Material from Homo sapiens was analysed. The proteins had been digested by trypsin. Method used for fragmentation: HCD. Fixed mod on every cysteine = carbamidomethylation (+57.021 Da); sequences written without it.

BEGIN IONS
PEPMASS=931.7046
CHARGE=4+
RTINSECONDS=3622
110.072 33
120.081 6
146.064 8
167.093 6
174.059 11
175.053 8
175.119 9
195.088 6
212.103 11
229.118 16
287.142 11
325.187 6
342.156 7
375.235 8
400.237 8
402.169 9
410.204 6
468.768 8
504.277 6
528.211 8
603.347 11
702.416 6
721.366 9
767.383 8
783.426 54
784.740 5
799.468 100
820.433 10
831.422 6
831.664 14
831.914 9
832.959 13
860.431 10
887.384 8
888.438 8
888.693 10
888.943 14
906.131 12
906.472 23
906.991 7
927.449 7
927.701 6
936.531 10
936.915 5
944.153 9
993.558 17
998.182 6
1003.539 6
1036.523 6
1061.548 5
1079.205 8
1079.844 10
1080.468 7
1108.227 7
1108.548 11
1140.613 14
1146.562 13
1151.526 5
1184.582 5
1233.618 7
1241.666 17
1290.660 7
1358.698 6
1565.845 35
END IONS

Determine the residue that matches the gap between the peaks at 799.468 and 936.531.
With a residue mass of 137.059, histidine (H) matches the gap of 137.063.

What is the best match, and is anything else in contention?
(+42.01)-MLDSGADYLHLDVMDGHFVPNITFGHPVVESLR
Reliability: 0.99
Other contenders: none

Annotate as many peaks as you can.
110.072 Imm-H | 120.081 Imm-F | 146.064 a1 | 167.093 internal GH-CO | 174.059 b1 | 175.119 y1 | 195.088 internal GH | 212.103 internal PN | 229.118 internal LD | 287.142 b2 | 325.187 internal PNI | 342.156 internal GHF | 375.235 y3 | 400.237 y7^2+ | 402.169 b3 | 468.768 y8^2+ | 504.277 y4 | 528.211 b5-H2O | 603.347 y5 | 702.416 y6 | 783.426 y14^2+ | 799.468 y7 | 832.959 y15^2+ | 860.431 y23^3+ | 888.438 y32^4+ | 888.693 y32^4+ isotope | 888.943 y32^4+ 2nd isotope | 906.131 y24^3+ | 906.472 y24^3+ isotope | 927.449 precursor-NH3^4+ | 927.701 precursor-NH3^4+ isotope | 936.531 y8 | 993.558 y9 | 998.182 y26^3+ | 1003.539 y18^2+ | 1036.523 y27^3+ | 1079.205 y29^3+ | 1108.227 y30^3+ | 1140.613 y10 | 1146.562 y31^3+ | 1233.618 y22^2+ | 1241.666 y11 | 1358.698 y24^2+ | 1565.845 y14